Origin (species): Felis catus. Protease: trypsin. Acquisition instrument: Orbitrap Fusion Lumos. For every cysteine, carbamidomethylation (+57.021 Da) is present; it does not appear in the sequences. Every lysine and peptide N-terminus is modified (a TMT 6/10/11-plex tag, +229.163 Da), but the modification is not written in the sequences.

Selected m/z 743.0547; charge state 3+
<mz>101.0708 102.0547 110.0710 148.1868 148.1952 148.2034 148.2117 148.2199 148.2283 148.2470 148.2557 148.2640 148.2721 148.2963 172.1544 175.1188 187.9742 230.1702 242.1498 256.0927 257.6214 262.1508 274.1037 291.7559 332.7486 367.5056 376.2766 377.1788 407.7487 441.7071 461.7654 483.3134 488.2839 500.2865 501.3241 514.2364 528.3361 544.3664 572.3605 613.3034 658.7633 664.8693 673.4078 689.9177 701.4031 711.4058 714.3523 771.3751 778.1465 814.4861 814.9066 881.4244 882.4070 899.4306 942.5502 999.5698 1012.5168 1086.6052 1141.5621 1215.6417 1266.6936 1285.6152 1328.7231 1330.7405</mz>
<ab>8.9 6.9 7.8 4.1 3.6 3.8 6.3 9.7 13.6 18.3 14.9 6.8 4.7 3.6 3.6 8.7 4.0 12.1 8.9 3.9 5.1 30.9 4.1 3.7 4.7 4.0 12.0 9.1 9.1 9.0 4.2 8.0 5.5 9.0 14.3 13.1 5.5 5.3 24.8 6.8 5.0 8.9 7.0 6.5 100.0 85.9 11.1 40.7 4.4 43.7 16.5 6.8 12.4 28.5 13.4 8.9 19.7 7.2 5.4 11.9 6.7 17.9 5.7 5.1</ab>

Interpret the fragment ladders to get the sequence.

Precursor neutral mass is 2226.142 Da (m/z 743.0547, charge state 3+).

The y-ion series, read from the C-terminus, with a start of 19.018 (water plus a proton):
y1 175.1188: +156.1010 = R
y2 262.1508: +87.0320 = S
y3 377.1788: +115.0280 = D
y4 514.2364: +137.0576 = H
y5 613.3034: +99.0670 = V
y6 714.3523: +101.0489 = T
y7 771.3751: +57.0228 = G
y8 899.4306: +128.0555 = Q
y9 1012.5168: +113.0862 = L/I
y10 1141.5621: +129.0453 = E
y12 1285.6152: +144.0531 = maybe G + S; order not shown
Difference between MH+ and the last y ion: 941.53 = a gap, left open

Reading the b ions from the N-terminus, with a proton (1.007) as the start:
b ion 501.3241: +500.3168 = a gap, left open
b ion 572.3605: +71.0364 = A
b ion 701.4031: +129.0426 = E
b ion 814.4861: +113.0830 = L/I
b ion 942.5502: +128.0641 = Q
b ion 999.5698: +57.0196 = G
b ion 1086.6052: +87.0354 = S
b ion 1215.6417: +129.0365 = E
b ion 1328.7231: +113.0814 = L/I

That gives {500.3168}AELQGSELQGTVHDSR; these steps do not settle the rest. Read L as L or I.

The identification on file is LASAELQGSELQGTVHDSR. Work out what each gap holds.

500.3168 Da is (+229.16)-LAS, whose residues add up to 500.316.
The whole peptide comes to 2226.144 Da, against 2226.142 measured.

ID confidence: 99%
Marked peaks: 701.40: b(5) | 814.49: b(6) | 771.38: y(7) | 262.15: y(2) | 899.43: y(8) | 572.36: b(4) | 1012.52: y(9) | 1285.62: y(12) | 501.32: b(3) | 942.55: b(7) | 514.24: y(4) | 882.41: y(8)-NH3 | 230.17: cleaved tag | 1215.64: b(10) | 714.35: y(6) | 377.18: y(3) | 441.71: y(8)-NH3++ | 999.57: b(8) | 101.07: immonium Q | 242.15: internal LQ | 175.12: y(1) | 483.31: b(3)-H2O | 110.07: immonium H | 1086.61: b(9) | 673.41: a(5) | 102.05: immonium E | 881.42: y(8)-H2O | 613.30: y(5) | 1328.72: b(11) | 1141.56: y(10) | 544.37: a(4) | 257.62: y(4)++ | 274.10: internal GSE | 256.09: internal GSE-H2O